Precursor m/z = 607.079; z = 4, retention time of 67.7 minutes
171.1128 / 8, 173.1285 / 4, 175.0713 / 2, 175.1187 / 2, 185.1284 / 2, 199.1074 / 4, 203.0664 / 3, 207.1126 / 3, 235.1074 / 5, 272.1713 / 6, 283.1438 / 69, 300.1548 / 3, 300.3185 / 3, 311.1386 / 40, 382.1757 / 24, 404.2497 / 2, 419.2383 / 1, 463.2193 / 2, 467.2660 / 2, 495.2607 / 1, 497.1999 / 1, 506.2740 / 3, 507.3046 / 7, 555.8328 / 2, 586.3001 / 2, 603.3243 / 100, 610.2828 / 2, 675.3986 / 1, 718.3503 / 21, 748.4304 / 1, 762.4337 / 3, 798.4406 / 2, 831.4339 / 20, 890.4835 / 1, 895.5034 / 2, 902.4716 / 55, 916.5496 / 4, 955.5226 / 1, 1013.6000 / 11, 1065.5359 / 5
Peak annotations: 404.2497 y4 | 675.3986 y7 +GTL | 762.4337 y8 +S | 890.4835 y9 +Q | 955.5226 y18++ | 203.0664 b2 +SD | 175.0713 a2
Candidate: SDLTVDAVKLHNELQSGTLSLGK 90%
PTMs: none
Monoisotopic mass: 2424.2860 Da
Bonds covered: 6 of 22
Organism: Mus musculus
Precursor neutral mass: 2424.287 Da
Stretches of unproven order: S1-D2, L3-V5, D6-L14, G17-L19, S20-K23
Apparently also in the isolation window: FYALDPSFPR, charge 2, m/z 606.81; its peaks: 175.1187 y1 | 272.1713 y2 | 311.1386 b2 | 382.1757 b3 | 419.2383 y3 | 495.2607 b4 | 506.2740 y4 | 603.3243 y5 | 610.2828 b5 | 718.3503 y6 | 831.4339 y7 | 902.4716 y8 | 1065.5359 y9

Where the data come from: Source organism: Mus musculus. Conditions of this sample: material: nuclear extract; extract: GFP-trap immunoprecipitate. The digestion used trypsin. Spectra were recorded on Q Exactive HF-X using HCD fragmentation.